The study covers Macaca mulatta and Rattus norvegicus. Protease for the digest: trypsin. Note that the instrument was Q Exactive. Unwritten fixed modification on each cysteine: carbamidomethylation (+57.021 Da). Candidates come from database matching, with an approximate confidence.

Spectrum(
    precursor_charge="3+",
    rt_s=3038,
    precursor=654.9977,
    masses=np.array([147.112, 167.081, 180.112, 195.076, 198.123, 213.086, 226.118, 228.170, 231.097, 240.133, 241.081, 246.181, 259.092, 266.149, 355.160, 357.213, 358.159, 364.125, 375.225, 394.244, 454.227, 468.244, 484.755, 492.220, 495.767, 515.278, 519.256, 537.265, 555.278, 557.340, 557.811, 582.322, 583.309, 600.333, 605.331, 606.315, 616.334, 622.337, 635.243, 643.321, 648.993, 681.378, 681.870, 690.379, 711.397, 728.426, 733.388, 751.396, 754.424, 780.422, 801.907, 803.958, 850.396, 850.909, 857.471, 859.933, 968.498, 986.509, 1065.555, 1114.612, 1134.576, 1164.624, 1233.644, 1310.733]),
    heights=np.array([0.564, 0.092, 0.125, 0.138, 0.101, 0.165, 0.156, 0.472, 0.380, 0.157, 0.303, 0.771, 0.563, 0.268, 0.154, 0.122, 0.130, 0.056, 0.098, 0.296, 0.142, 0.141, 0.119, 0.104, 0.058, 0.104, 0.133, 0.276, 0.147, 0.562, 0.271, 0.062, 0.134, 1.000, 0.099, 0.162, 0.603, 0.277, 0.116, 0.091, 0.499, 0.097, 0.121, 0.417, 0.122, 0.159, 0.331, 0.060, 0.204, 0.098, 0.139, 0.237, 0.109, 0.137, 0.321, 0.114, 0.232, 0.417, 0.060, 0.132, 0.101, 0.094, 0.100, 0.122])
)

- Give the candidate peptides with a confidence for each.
  EEVKS(+79.97)PVKEEKPQEVK [0.99]

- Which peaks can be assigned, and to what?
  600.333 y5 | 246.181 y2 | 147.112 y1 | 259.092 b2 | 648.993 parent-H2O^3 | 228.170 y2-H2O | 690.379 y12-H3PO4^2 | 986.509 y8 | 231.097 a2 | 857.471 y7 | 241.081 b2-H2O | 622.337 parent-H3PO4^3 | 557.811 y9^2 | 803.958 y14-H3PO4^2 | 968.498 y8-H2O | 754.424 y13-H3PO4^2 | 728.426 y6 | 226.118 int PQ | 355.160 int PQE | 555.278 b5-H3PO4 | 454.227 int PQEV | 468.244 b4-H2O | 583.309 y5-NH3 | 1114.612 y9 | 358.159 b3 | 1310.733 y11 | 357.213 y3-H2O | 711.397 y6-NH3 | 681.870 b12-H3PO4^2 | 484.755 y8-H2O^2 | 635.243 b5-H2O | 850.396 b14-H2O^2 | 515.278 int KEEK | 492.220 int VKS(+79.97)P | 198.123 int PQ-CO | 375.225 y3 | 582.322 y5-H2O | 751.396 b7-H3PO4 | 364.125 int S(+79.97)PV

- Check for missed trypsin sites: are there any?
  2, after K4 and K8.